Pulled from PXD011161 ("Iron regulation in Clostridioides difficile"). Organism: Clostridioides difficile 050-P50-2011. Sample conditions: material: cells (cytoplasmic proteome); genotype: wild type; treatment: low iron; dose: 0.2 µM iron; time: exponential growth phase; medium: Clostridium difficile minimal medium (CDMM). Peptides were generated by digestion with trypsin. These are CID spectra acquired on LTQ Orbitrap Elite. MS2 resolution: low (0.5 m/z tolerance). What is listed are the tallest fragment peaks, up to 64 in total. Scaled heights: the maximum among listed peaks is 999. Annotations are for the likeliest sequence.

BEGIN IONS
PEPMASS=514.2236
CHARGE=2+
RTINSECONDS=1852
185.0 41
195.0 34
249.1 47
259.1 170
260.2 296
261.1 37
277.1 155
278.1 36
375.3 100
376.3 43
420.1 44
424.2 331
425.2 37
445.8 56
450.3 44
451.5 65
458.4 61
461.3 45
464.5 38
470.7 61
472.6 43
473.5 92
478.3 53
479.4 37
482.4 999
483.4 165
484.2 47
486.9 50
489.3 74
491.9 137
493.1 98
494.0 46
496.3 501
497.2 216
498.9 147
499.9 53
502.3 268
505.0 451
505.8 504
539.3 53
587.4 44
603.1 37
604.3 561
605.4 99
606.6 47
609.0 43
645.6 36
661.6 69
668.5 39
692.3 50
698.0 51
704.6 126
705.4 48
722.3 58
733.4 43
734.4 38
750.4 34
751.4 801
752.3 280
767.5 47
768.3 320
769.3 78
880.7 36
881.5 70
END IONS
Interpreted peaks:
260.2	y2
375.3	y3
489.3	y4
604.3	y5
751.4	y6
277.1	b2
424.2	b3
539.3	b4
768.3	b6
587.4	y5-17
733.4	y6-18
259.1	b2-18
249.1	a2
505.0	precursor-18^2
425.2	b3 isotope
605.4	y5 isotope
752.3	y6 isotope
769.3	b6 isotope
Rank 1: M[Oxidation]EFN[Deamidated]NDIK
Chance of being right: 0.95
Close rivals: none
Mods: oxidation on M1 and deamidation on N4 | Elemental formula: C43H66N10O17S | Mass error: -0.2 ppm | Backbone bonds with an ion: 5 of 7 | Precursor neutral mass: 1026.433 Da